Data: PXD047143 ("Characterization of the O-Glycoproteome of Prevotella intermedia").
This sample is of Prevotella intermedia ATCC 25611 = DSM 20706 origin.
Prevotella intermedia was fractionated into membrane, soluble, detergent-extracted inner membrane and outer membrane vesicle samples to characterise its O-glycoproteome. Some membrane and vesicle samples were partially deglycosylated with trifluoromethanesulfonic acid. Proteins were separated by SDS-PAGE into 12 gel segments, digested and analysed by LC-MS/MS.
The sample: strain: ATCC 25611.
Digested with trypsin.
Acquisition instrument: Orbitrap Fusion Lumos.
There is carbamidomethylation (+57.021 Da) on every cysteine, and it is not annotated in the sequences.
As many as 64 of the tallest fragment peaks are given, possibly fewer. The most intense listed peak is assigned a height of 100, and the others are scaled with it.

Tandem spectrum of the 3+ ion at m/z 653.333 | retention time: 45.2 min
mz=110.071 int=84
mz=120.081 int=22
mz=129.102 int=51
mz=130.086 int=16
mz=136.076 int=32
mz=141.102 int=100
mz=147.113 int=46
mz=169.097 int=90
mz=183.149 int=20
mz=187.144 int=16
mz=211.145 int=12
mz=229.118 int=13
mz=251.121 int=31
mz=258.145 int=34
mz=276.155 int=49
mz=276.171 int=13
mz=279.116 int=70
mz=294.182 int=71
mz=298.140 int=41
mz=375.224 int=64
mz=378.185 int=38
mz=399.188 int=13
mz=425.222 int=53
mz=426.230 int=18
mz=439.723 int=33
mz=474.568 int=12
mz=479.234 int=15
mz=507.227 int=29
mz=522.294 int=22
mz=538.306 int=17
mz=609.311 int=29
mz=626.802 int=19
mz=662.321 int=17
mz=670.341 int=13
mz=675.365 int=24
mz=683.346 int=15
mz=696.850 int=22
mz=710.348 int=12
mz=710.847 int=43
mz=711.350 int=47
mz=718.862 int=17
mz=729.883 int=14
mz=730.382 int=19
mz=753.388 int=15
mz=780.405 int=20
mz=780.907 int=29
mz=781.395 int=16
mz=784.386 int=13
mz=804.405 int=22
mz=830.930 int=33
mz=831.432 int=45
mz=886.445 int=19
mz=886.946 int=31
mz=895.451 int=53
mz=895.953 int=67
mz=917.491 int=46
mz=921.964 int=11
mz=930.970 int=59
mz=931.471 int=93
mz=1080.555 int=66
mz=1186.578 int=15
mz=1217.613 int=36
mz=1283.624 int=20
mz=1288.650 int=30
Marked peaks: H immonium (110.071); F immonium (120.081); y1-H2O (129.102); y1-NH3 (130.086); Y immonium (136.076); a2 (141.102); y1 (147.113); b2 (169.097); int MF-CO (251.121); y2-H2O (276.171); int MF (279.116); y2 (294.182); b3 (298.140); b4 (399.188); y3 (425.222); b9 2+ (439.723); y4 (538.306); y9 2+ (609.311); b7 (670.341); y5 (675.365); b13 2+ (710.847); b13 2+ isotope (711.350); y12 2+ (729.883); y12 2+ isotope (730.382); y13 2+ (780.405); y13 2+ isotope (780.907); y6 (804.405); y14 2+ (830.930); y14 2+ isotope (831.432); y15-H2O 2+ (886.445); y15-H2O 2+ isotope (886.946); y15 2+ (895.451); y15 2+ isotope (895.953); y7 (917.491); y16-H2O 2+ (921.964); y16 2+ (930.970); y16 2+ isotope (931.471); y8 (1080.555); y9 (1217.613); b12 (1283.624); y10 (1288.650)
Hits:
1. PAETTGLAHYLEHIMFK | firm, 99%
Molecular formula: C90H136N22O25S | Monoisotopic mass: 1956.9768 Da | Matched intensity: 77% | Bond coverage: 15 of 16 | Specificity: one end was not made by the enzyme | Order taken from the database: G6-L7